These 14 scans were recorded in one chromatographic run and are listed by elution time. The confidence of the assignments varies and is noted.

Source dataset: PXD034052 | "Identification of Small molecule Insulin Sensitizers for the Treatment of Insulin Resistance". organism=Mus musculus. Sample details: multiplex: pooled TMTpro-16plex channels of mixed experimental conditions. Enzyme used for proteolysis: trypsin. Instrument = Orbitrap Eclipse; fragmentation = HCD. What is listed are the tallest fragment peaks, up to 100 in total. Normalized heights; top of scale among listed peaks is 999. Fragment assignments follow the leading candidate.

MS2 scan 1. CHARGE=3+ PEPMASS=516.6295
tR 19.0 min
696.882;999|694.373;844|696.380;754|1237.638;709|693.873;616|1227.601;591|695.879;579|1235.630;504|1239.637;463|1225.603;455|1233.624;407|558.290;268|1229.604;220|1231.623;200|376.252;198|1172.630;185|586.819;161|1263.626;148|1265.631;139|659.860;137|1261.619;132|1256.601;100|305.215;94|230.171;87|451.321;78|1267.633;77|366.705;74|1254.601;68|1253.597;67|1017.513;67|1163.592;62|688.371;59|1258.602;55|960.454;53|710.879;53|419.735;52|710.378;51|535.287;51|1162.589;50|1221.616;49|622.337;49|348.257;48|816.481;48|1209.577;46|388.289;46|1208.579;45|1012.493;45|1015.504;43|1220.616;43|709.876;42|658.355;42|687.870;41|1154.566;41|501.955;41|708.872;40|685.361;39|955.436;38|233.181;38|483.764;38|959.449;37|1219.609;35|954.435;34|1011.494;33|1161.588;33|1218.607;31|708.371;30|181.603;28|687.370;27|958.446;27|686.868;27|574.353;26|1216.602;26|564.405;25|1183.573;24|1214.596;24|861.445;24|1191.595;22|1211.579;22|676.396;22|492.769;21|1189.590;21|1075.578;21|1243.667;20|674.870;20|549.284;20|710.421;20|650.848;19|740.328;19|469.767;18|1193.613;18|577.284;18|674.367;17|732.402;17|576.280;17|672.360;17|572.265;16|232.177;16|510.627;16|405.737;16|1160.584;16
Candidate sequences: none found

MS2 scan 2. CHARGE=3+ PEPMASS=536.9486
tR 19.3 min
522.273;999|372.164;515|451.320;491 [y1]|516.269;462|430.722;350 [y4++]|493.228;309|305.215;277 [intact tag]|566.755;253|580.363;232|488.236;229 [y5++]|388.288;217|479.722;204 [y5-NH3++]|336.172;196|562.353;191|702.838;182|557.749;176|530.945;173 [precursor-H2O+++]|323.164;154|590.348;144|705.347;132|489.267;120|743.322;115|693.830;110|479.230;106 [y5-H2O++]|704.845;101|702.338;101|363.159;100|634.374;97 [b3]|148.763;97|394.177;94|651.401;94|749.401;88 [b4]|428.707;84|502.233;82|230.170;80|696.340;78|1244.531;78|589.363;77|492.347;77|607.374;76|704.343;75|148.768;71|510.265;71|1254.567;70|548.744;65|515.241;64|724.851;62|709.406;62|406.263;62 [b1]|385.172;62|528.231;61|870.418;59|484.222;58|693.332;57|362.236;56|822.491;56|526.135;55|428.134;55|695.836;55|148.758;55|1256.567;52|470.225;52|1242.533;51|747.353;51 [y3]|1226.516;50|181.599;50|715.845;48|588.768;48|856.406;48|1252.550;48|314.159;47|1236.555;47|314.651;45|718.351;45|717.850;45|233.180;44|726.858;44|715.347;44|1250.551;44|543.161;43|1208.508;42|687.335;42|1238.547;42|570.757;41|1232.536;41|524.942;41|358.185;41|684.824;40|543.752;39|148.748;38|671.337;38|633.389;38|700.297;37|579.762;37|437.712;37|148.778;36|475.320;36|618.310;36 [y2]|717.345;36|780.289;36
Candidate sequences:
#1 (tmtpro)-TIDDLEEK(tmtpro) + a calcium ion in place of two protons (+37.947 Da) (site open) | 90%

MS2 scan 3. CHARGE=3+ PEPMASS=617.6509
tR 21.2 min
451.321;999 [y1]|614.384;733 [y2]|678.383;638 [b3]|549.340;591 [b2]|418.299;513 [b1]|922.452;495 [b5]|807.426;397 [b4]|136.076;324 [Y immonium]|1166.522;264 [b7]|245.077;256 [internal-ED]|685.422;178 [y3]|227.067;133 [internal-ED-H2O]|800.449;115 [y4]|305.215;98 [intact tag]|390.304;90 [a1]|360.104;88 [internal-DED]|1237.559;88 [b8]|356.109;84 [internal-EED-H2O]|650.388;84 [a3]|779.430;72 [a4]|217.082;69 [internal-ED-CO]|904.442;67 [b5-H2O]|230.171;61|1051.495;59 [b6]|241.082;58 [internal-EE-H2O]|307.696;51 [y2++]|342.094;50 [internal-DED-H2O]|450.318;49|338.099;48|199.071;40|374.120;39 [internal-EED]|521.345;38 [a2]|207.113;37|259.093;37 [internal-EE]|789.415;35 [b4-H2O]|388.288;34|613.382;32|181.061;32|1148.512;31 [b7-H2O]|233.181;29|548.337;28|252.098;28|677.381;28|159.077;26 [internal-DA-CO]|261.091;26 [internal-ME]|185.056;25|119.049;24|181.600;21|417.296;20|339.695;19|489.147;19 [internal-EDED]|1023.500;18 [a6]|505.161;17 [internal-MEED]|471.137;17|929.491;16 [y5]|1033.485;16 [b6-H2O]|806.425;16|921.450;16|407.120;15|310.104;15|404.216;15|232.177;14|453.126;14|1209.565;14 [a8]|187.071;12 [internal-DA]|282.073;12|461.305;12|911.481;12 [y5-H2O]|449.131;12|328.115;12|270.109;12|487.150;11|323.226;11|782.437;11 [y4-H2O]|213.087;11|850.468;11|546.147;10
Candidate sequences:
#1 (tmtpro)-LMEEDEDAYK(tmtpro) | 99%
Calculated monoisotopic mass: 1849.9265 Da
Precursor error: +2.4 ppm
Backbone bonds with an ion: 9 of 9
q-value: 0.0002
Residues the ladder does not order: none

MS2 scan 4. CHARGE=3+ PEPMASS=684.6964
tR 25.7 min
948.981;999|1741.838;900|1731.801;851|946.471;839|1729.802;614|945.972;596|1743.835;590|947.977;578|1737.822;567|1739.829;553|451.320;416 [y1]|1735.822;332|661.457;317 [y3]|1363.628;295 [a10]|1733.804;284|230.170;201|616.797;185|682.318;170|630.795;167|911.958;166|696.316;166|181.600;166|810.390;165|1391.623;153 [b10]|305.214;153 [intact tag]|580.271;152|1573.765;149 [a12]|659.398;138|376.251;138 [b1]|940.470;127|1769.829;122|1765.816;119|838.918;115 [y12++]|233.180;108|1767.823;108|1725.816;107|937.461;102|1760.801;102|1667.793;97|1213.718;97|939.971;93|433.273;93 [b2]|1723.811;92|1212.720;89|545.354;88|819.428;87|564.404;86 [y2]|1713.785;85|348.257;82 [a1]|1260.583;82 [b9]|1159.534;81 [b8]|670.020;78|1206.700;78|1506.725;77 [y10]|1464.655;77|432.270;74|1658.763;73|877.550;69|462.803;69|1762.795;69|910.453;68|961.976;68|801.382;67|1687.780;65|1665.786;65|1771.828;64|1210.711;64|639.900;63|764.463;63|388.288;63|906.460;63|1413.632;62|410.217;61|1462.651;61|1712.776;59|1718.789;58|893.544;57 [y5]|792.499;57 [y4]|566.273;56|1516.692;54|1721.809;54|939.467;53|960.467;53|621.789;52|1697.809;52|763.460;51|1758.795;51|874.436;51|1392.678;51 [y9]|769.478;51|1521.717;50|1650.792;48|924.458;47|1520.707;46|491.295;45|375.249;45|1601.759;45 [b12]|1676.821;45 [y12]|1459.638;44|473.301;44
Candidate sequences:
#1 (tmtpro)-AGLNC(cam)STETMPIK(tmtpro) and a sodium ion in place of a proton (+21.982 Da), position not fixed by the fragments | 40%

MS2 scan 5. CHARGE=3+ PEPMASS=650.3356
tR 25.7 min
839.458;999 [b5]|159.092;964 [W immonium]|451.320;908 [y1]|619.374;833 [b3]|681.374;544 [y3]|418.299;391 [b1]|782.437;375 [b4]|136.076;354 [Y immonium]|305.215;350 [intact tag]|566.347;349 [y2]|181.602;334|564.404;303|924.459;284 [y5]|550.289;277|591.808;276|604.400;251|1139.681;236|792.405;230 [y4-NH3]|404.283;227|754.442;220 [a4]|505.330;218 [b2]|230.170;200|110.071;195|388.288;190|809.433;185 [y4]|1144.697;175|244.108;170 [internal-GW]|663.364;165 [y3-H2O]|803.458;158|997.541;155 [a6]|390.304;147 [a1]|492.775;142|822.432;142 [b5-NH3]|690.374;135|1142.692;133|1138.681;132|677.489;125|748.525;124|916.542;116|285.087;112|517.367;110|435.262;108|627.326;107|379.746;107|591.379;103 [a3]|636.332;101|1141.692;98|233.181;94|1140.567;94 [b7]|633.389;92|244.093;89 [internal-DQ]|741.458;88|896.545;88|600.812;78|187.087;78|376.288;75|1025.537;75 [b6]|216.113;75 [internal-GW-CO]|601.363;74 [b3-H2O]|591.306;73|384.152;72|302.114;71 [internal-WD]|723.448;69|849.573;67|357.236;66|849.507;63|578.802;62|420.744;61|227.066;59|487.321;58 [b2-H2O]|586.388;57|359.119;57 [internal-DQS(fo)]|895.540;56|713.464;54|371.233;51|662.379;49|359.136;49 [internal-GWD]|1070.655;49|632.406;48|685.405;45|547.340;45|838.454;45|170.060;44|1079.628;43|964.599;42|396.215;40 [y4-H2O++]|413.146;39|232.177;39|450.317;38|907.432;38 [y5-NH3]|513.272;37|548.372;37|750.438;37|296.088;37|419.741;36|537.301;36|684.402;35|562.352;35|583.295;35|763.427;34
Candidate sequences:
#1 (tmtpro)-ISNYGWDQS(fo)DK(tmtpro) | 90%
Calculated monoisotopic mass: 1947.9824 Da
Precursor error: +1.3 ppm
Backbone bonds with an ion: 10 of 10
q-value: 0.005
Residues the ladder does not order: none

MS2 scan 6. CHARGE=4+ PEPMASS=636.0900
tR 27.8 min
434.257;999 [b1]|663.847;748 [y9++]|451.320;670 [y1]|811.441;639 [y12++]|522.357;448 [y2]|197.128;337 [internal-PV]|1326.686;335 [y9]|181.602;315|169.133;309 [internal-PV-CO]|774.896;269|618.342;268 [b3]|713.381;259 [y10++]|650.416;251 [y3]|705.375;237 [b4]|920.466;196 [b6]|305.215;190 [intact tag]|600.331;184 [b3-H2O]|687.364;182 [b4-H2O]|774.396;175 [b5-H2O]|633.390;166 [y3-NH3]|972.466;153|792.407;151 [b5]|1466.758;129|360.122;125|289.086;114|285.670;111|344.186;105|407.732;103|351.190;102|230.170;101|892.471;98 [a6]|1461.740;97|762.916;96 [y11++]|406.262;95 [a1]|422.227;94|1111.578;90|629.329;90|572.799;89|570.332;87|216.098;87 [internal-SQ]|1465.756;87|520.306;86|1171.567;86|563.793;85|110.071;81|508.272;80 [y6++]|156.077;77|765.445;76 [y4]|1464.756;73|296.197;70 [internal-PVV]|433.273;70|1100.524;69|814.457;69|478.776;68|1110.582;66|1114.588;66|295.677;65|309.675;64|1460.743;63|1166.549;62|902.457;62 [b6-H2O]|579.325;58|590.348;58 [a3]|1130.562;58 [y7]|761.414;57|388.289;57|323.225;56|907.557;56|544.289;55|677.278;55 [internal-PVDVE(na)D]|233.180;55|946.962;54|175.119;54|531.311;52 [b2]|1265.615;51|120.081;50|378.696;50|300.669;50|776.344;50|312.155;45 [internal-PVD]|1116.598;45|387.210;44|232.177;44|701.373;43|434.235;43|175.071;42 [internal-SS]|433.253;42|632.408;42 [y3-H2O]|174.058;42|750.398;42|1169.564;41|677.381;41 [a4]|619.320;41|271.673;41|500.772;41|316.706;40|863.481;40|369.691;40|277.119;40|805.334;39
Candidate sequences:
#1 (tmtpro)-EPSSSQPVVPVDVEDQAK(tmtpro) with a sodium ion in place of a proton (+21.982 Da) (unlocalised) | 90%

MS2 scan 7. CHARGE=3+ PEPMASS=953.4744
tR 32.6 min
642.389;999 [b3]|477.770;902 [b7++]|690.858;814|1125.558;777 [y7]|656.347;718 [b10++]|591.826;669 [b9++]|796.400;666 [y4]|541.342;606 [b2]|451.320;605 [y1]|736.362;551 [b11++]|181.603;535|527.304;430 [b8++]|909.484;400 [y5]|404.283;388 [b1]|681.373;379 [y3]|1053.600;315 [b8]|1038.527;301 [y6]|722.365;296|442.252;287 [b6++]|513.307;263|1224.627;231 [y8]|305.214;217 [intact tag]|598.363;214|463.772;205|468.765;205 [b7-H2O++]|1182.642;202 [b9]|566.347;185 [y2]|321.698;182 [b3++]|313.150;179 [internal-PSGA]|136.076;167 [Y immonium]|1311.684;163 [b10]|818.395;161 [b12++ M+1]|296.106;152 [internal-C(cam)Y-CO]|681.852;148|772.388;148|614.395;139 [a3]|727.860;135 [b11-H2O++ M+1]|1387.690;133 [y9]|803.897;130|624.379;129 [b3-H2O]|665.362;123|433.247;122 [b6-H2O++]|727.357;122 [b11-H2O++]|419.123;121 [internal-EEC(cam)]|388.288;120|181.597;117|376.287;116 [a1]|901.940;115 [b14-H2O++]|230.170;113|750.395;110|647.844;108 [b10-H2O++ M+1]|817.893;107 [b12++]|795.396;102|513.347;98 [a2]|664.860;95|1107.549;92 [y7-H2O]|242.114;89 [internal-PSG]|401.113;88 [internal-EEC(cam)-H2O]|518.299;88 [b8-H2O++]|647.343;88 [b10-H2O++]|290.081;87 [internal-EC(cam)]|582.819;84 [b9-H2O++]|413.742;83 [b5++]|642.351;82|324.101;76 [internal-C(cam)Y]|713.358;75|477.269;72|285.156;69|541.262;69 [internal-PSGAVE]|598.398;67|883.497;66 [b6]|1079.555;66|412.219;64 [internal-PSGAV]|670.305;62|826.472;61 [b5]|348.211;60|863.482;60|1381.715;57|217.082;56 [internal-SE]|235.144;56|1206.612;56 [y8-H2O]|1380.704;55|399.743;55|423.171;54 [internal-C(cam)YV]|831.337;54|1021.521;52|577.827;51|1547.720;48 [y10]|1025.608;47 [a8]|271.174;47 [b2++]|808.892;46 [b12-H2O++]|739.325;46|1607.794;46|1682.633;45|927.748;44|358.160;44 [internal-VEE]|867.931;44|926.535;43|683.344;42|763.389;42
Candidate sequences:
#1 (tmtpro)-VHTPSGAVEEC(cam)YVSELDS(fo)DK(tmtpro) | 90%
Calculated monoisotopic mass: 2857.3937 Da
Precursor error: +2.7 ppm
Backbone bonds with an ion: 18 of 19
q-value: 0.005
Residues the ladder does not order: P4-S5

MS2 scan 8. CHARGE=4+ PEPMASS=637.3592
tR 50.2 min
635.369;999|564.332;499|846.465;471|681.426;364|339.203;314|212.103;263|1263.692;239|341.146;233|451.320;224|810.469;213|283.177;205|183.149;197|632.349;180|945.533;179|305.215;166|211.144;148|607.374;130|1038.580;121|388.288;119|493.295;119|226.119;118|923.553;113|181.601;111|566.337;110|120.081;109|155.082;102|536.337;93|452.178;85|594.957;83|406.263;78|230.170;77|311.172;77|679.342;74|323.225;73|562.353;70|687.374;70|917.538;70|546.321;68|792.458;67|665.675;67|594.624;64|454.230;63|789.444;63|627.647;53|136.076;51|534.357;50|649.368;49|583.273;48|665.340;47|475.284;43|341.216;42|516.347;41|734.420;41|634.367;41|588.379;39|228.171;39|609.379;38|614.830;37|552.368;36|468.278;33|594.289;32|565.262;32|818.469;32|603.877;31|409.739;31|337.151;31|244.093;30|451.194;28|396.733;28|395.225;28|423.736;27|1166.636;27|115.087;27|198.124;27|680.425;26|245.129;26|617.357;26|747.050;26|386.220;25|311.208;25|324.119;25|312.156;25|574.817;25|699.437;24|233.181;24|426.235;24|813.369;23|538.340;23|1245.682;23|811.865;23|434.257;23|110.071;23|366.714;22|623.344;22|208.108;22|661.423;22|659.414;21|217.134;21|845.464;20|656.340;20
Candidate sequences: unassigned

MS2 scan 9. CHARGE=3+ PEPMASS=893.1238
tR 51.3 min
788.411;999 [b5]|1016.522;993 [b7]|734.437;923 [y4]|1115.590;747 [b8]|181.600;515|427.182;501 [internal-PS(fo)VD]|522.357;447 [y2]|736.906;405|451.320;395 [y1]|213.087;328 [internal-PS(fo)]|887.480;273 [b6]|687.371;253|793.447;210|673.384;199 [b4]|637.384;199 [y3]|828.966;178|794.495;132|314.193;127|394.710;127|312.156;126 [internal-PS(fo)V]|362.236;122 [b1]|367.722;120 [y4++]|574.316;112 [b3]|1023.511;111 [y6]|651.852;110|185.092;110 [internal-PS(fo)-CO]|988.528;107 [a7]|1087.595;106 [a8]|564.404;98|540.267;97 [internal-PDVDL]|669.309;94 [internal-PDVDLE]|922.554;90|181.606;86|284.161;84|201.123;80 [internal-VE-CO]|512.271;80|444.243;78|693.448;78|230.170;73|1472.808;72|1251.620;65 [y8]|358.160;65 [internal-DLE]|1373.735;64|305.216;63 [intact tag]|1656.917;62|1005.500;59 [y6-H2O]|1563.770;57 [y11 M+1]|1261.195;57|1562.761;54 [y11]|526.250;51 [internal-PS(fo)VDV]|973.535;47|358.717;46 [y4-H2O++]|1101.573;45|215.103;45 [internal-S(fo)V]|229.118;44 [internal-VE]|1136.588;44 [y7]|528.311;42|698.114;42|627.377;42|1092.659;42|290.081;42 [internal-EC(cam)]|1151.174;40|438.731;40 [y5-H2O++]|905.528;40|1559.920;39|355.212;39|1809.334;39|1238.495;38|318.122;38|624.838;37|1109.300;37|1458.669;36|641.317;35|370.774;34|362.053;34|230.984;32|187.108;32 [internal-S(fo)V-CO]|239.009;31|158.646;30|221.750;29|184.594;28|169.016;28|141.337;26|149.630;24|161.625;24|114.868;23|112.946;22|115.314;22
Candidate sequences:
#1 (tmtpro)-GPS(fo)VDVEVPDVDLEC(cam)PDAK(tmtpro) | 85%
Calculated monoisotopic mass: 2676.3450 Da
Precursor error: +1.7 ppm
Backbone bonds with an ion: 14 of 18
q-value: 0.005
Residues the ladder does not order: P2-S3, P9-V11, E14-C15

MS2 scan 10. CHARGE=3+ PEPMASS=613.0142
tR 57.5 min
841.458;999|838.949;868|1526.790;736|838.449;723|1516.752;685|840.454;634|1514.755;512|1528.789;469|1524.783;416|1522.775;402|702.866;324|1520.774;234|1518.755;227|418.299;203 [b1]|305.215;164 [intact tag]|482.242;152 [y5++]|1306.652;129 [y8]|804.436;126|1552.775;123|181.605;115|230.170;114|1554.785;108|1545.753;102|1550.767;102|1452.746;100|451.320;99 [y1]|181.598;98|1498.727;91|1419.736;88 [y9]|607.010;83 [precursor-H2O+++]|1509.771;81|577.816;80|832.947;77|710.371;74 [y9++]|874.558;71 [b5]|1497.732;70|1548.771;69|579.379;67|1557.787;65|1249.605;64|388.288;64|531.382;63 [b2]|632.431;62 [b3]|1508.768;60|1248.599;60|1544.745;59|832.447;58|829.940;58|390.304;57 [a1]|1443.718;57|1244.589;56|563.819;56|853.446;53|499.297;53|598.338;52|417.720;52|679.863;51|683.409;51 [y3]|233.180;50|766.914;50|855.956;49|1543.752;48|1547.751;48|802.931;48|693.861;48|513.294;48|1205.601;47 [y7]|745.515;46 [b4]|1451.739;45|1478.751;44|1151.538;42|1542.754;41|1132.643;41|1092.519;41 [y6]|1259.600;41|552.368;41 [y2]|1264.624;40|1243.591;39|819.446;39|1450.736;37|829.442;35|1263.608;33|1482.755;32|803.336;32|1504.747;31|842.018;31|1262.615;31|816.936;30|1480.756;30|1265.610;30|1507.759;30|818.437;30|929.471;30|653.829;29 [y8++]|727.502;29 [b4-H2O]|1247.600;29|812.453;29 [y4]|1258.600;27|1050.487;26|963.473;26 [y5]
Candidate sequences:
#1 (tmtpro)-LITLEEEMTK(tmtpro) with a sodium ion in place of a proton (+21.982 Da) (unlocalised) | 40%

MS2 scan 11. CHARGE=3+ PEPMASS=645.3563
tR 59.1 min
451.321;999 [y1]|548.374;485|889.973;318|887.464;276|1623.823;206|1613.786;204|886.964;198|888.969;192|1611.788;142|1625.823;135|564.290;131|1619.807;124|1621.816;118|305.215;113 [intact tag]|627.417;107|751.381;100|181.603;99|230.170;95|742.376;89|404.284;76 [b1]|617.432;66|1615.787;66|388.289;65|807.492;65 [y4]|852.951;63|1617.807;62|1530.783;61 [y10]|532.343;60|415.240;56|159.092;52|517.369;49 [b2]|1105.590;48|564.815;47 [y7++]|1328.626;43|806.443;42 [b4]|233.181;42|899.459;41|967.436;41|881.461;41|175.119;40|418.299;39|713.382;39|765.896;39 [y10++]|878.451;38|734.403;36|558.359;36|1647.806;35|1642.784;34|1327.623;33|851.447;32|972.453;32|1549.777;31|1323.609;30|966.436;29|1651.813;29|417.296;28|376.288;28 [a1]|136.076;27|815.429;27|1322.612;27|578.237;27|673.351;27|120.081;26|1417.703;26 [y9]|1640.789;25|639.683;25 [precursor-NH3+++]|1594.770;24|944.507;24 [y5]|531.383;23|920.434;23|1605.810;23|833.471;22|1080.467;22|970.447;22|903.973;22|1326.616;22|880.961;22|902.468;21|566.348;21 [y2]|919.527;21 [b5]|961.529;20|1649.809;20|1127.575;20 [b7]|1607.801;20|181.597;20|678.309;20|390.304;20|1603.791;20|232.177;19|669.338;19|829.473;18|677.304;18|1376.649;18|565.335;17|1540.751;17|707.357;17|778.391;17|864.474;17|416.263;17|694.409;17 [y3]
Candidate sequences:
#1 (tmtpro)-VLC(cam)ELADLQDK(tmtpro) with a sodium ion in place of a proton (+21.982 Da); the site is not settled | 90%

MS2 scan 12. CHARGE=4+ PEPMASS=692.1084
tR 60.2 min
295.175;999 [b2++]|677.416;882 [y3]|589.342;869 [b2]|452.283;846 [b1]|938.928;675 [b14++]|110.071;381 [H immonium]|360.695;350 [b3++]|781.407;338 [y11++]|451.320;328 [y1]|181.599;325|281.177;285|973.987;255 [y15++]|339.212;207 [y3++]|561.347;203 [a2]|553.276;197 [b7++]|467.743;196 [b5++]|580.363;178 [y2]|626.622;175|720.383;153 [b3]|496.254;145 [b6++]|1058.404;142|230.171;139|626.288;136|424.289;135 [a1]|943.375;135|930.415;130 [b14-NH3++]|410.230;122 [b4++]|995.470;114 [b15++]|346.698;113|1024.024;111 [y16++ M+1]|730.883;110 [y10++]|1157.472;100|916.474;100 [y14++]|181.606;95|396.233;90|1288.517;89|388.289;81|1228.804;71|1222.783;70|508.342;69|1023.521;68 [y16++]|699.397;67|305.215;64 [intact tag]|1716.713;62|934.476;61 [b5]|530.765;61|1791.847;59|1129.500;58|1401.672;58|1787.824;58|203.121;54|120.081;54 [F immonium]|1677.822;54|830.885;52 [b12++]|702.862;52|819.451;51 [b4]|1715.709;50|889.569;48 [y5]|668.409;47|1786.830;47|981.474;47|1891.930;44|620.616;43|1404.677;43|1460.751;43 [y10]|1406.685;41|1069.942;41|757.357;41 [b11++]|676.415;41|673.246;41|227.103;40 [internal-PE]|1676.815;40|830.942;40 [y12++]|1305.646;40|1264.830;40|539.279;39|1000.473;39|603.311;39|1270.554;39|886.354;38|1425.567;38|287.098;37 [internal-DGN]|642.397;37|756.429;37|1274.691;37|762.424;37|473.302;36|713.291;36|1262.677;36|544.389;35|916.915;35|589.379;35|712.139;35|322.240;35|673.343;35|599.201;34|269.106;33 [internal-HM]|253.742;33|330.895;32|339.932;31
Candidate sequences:
#1 (tmtpro)-FHMVDGNVTGEFTDLVPEK(tmtpro) + a sodium ion in place of a proton (+21.982 Da) (site open) | 90%

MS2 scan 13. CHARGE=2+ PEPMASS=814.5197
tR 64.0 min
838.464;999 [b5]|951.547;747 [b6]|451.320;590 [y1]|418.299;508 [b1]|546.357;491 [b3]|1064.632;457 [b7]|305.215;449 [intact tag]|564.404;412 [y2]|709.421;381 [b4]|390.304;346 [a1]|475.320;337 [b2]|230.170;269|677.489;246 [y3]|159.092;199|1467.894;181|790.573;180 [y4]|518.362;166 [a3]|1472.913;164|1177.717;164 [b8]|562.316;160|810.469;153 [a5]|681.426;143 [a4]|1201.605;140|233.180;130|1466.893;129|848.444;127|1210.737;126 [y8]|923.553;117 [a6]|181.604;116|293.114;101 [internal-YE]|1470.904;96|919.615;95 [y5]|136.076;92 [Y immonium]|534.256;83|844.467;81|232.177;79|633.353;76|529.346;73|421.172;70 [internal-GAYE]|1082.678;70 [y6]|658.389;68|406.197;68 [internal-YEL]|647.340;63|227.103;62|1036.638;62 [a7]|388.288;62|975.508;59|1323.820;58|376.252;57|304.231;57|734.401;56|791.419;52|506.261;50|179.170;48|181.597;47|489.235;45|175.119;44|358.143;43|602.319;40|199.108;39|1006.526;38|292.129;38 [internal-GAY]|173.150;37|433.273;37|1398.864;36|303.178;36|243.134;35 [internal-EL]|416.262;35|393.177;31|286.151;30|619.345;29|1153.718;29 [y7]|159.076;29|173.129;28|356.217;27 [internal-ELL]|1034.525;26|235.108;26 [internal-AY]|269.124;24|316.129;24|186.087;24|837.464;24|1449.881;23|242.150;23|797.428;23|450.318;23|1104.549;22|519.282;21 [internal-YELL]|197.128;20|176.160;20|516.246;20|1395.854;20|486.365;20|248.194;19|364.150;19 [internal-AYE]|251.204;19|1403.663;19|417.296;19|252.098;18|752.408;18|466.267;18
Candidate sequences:
#1 (tmtpro)-LGAYELLLK(tmtpro) | 99%
Calculated monoisotopic mass: 1627.0206 Da
Precursor error: +2.6 ppm
Backbone bonds with an ion: 8 of 8
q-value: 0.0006
Residues the ladder does not order: none

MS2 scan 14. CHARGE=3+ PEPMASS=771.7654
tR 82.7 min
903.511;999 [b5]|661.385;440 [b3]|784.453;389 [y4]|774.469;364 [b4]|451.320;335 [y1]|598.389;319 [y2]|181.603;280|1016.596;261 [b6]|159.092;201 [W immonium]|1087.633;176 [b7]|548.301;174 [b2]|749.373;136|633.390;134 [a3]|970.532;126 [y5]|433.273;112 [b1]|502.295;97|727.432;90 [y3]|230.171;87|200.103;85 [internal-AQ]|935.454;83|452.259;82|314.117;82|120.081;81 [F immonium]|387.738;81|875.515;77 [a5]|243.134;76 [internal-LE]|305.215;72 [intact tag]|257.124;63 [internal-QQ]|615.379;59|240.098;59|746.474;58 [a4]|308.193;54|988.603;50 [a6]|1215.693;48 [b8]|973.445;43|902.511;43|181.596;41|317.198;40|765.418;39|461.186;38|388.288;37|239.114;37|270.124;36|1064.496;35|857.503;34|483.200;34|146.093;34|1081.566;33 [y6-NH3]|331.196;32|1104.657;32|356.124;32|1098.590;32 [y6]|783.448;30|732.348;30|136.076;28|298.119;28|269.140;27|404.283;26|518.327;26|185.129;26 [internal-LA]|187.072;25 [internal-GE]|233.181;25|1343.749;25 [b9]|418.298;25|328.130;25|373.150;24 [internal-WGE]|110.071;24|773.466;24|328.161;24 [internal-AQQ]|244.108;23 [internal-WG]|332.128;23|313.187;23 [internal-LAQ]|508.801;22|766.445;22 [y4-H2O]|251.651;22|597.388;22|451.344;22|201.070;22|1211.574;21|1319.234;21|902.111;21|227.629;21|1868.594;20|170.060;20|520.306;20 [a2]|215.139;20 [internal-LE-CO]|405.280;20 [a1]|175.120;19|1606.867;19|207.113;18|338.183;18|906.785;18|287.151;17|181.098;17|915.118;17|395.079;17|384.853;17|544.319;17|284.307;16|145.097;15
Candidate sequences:
#1 (tmtpro)-QS(fo)ILELAQQWGEFK(tmtpro) | 35%